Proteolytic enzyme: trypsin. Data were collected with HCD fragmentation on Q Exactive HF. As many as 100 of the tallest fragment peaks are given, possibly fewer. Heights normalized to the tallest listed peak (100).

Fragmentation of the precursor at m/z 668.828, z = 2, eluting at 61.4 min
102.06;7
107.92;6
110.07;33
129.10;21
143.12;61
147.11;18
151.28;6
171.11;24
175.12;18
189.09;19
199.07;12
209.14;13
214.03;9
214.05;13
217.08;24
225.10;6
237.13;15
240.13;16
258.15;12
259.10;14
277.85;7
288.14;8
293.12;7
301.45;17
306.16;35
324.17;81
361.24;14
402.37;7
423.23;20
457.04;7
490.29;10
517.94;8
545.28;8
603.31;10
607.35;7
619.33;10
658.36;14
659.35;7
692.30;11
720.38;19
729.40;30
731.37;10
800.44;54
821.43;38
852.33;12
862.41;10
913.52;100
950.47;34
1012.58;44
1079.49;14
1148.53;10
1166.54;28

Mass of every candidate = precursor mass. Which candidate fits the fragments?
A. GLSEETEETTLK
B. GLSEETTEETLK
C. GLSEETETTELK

Option B. Ion matches (b and y): 9 for A, 11 for B and 9 for C.

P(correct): 0.99
Fragment matches:
147.11: y1
361.24: y3
490.29: y4
619.33: y5
720.38: y6
821.43: y7
950.47: y8
1079.49: y9
1166.54: y10
171.11: b2
258.15: b3
129.10: y1-H2O
1148.53: y10-H2O
240.13: b3-H2O
143.12: a2
102.06: Imm-E
Another precursor seems to contribute: VSHVLAALQAGNR [z=2] - y1 175.12, b3 324.17, b4 423.23, y5 545.28, y6 658.36, y7 729.40, y8 800.44, y9 913.52, y10 1012.58